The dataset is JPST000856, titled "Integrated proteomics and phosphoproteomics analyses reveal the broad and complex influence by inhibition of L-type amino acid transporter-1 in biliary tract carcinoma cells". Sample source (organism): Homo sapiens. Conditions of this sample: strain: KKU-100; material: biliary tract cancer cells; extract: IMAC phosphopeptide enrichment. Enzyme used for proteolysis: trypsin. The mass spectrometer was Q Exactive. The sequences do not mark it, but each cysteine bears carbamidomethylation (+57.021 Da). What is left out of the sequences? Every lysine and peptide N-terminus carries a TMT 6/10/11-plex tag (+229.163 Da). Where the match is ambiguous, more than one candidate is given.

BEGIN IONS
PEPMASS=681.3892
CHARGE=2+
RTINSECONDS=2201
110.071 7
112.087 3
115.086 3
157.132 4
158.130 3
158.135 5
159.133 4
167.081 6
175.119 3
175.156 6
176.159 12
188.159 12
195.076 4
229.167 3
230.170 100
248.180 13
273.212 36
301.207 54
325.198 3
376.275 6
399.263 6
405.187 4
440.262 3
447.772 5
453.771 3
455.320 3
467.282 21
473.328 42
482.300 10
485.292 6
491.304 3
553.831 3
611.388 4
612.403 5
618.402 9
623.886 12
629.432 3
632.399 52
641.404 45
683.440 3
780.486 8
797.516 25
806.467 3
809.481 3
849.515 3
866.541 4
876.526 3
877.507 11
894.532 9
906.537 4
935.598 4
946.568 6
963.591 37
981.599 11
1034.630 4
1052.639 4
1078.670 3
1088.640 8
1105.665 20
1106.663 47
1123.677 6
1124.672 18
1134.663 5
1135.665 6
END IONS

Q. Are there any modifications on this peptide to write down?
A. Yes, it bears phosphorylation on S3.

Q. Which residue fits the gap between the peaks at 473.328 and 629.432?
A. It works out to 156.104, which fits arginine (R) (residue mass 156.101).

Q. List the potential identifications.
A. APS(ph)PARPK (prob. 0.99)

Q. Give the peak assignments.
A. y(1) at 376.275, y(2) at 473.328, y(3) at 629.432, y(5) at 797.516, y(5)++ at 399.263, b(1) at 301.207, y(2)-H2O at 455.320, y(3)-NH3 at 612.403, y(4)-NH3 at 683.440, y(5)-NH3 at 780.486, y(6)-H3PO4 at 866.541, y(7)-H3PO4 at 963.591, y(7)-H3PO4++ at 482.300, b(3)-H3PO4 at 467.282, a(1) at 273.212, precursor-H3PO4++ at 632.399, int. PAR at 325.198, imm. R-NH3 at 112.087, tag ion at 230.170

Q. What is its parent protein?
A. Microtubule cross-linking factor 2 (MTCL2, O94964), residues 33 to 40.

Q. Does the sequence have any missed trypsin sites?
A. Count: 0.

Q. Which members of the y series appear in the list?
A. y1, y2, y3 and y5.